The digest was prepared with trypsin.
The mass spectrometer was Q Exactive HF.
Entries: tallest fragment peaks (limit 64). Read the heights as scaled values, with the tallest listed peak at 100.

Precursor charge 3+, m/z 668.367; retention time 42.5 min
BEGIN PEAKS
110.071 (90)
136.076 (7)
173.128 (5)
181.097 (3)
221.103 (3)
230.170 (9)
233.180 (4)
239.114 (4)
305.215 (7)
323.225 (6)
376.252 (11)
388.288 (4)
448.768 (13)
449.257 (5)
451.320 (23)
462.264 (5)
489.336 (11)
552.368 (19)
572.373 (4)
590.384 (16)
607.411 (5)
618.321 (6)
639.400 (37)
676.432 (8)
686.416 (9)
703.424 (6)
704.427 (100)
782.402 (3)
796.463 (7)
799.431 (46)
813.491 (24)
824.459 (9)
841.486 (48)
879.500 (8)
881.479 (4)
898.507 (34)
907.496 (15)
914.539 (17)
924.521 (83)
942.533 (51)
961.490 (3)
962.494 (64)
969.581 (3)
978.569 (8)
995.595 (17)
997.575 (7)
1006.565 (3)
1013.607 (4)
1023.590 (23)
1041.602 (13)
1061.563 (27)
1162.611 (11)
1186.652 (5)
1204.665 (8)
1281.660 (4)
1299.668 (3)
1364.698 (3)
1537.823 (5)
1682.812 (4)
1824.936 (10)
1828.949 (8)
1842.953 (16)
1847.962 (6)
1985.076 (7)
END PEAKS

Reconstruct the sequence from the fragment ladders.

In neutral form, the 3+ precursor at m/z 668.367 has a mass of 2002.079 Da.

Here is the y series, read from the C-terminus and starting from water plus a proton (19.018):
y1 451.320: +432.302 = K(+304.21)
y2 552.368: +101.048 = T
y3 639.400: +87.032 = S
y4 799.431: +160.031 = C(+57.02)
y5 962.494: +163.063 = Y
y6 1061.563: +99.069 = V
y7 1162.611: +101.048 = T
y8 1299.668: +137.057 = H
Beyond the last y ion, up to the whole peptide (MH+): 703.42 = an unread stretch

Series: b; read from: N-terminus; start: a proton (1.007):
b1 376.252: +375.245 = A with the terminal +304.21
b2 489.336: +113.084 = L/I
b3 590.384: +101.048 = T
b4 704.427: +114.043 = N
b5 841.486: +137.059 = H
b6 942.533: +101.047 = T
b7 1041.602: +99.069 = V
b8 1204.665: +163.063 = Y
b9 1364.698: +160.033 = C(+57.02)
From the last b ion up to MH+ less water: 620.38 = an unread stretch

The peptide [TMTpro]-ALTNHTVYC[Carbamidomethyl]STK[TMTpro] is the match, with a theoretical mass of 2002.080 Da. The masses do not tell L from I, so that choice is not read from the ladders.

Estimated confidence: 99%
Annotated peaks: 704.427 b4, 110.071 immonium H, 924.521 b6-H2O, 962.494 y5, 942.533 b6, 841.486 b5, 799.431 y4, 639.400 y3, 1061.563 y6, 813.491 a5, 1023.590 b7-H2O, 451.320 y1, 552.368 y2, 914.539 a6, 590.384 b3, 1041.602 b7, 489.336 b2, 1162.611 y7, 376.252 b1, 824.459 b5-NH3, 686.416 b4-H2O, 1204.665 b8, 676.432 a4, 305.215 whole tag, 136.076 immonium Y, 1186.652 b8-H2O, 1013.607 a7, 239.114 internal HT, 572.373 b3-H2O, 1281.660 y8-H2O, 221.103 internal HT-H2O, 1299.668 y8, 782.402 y4-NH3, 1364.698 b9